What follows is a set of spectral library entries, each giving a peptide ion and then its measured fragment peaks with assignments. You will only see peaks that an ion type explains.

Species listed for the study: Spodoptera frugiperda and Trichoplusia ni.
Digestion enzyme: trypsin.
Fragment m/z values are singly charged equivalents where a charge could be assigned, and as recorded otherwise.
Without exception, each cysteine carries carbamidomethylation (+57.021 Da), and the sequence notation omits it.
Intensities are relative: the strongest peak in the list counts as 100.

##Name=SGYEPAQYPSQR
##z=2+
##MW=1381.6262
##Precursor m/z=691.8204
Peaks
[136.076, 100] <Y immonium>
[141.102, 6] <internal PA-28>
[145.061, 2] <b2>
[158.092, 1] <y1-17>
[169.097, 7] <internal PA>
[175.119, 9] <y1>
[193.097, 5] <internal GY-28>
[200.103, 5] <internal AQ>
[221.092, 3] <internal GY>
[265.118, 4] <internal YE-28>
[290.113, 3] <b3-18>
[293.113, 11] <internal YE>
[297.155, 15] <internal PAQ>
[308.123, 20] <b3>
[350.134, 2] <internal GYE>
[390.209, 2] <y3>
[409.171, 2] <a4>
[419.153, 2] <b4-18>
[437.167, 3] <b4>
[460.218, 3] <internal PAQY>
[470.235, 7] <y4-17>
[487.262, 31] <y4>
[633.296, 2] <y5-17>
[650.322, 18] <y5>
[760.369, 2] <y6-18>
[761.351, 4] <y6-17>
[778.383, 11] <y6>
[849.419, 11] <y7>
[929.449, 5] <y8-17>
[946.472, 80] <y8>
[1057.502, 4] <y9-18>
[1075.516, 5] <y9>
Estimated confidence: 0.99

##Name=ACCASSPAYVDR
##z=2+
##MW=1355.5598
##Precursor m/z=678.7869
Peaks
[112.087, 4] <R-17 immonium>
[133.043, 59] <C(cam) immonium>
[136.076, 7] <Y immonium>
[141.066, 8] <internal AS-18>
[158.092, 10] <y1-17>
[159.077, 5] <internal AS>
[169.097, 6] <internal PA>
[175.119, 94] <y1>
[204.080, 56] <a2>
[232.075, 83] <b2>
[235.108, 20] <internal AY>
[290.145, 15] <y2>
[301.097, 77] <internal CAS-18>
[319.106, 10] <internal CAS>
[321.068, 11] <internal CC>
[332.161, 11] <internal PAY>
[372.185, 8] <y3-17>
[392.105, 27] <b3>
[535.248, 4] <y4-17>
[552.280, 10] <y4>
[623.318, 7] <y5>
[703.346, 6] <y6-17>
[720.367, 65] <y6>
[790.377, 4] <y7-17>
[807.399, 48] <y7>
[876.422, 6] <y8-18>
[894.431, 100] <y8>
[947.460, 4] <y9-18>
[965.468, 71] <y9>
[1107.483, 10] <y10-18>
[1125.501, 88] <y10>
Estimated confidence: 0.99

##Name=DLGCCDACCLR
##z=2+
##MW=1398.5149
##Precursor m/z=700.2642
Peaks
[133.043, 33] <C(cam) immonium>
[158.092, 4] <y1-17>
[159.077, 5] <internal DA-28>
[175.119, 34] <y1>
[187.071, 4] <internal DA>
[190.065, 8] <internal GC-28>
[201.123, 100] <a2>
[218.059, 15] <internal GC>
[229.118, 32] <b2>
[276.066, 6] <internal CD>
[286.140, 10] <b3>
[288.203, 10] <y2>
[321.068, 5] <internal CC>
[347.103, 4] <internal CDA>
[431.207, 3] <y3-17>
[436.097, 4] <internal CCD>
[448.234, 17] <y3>
[477.682, 3] <y7(2+)>
[507.132, 3] <internal CCDA>
[557.700, 3] <y8(2+)>
[591.231, 5] <y4-17>
[608.264, 30] <y4>
[679.300, 54] <y5>
[777.298, 3] <y6-17>
[794.327, 46] <y6>
[936.341, 3] <y7-18>
[937.330, 5] <y7-17>
[954.357, 72] <y7>
[1096.373, 3] <y8-18>
[1114.389, 13] <y8>
[1171.410, 47] <y9>
Estimated confidence: 0.99